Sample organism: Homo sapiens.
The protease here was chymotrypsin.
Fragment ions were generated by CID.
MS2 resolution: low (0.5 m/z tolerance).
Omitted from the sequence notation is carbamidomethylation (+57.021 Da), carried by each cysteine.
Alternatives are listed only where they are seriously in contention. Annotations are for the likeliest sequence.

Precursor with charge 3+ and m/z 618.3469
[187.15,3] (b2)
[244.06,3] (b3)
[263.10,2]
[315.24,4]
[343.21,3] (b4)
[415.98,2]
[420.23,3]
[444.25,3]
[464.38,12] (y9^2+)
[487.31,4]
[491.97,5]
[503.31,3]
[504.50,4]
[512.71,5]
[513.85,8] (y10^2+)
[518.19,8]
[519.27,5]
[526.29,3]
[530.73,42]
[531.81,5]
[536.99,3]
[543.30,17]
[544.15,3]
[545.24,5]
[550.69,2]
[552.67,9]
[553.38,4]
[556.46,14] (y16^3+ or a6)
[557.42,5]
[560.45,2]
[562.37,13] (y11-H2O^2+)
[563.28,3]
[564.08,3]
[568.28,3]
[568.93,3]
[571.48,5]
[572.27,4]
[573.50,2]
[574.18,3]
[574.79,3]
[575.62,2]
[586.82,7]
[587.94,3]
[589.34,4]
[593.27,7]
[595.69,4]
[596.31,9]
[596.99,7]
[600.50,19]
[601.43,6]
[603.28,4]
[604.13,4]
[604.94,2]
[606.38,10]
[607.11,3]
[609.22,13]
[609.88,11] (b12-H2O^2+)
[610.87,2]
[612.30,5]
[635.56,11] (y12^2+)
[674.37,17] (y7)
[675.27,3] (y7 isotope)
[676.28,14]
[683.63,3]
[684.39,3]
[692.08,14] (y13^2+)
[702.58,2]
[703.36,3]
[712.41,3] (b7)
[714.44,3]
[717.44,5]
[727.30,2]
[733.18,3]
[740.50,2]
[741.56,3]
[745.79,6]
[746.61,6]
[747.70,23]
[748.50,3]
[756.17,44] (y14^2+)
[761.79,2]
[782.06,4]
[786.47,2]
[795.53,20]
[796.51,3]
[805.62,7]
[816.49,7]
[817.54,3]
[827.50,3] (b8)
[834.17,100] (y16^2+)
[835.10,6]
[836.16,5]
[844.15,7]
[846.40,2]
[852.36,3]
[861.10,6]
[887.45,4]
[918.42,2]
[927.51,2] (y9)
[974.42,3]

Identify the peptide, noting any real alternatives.
SVGVQLQDVPRGQVVKGS
Match confidence: 99%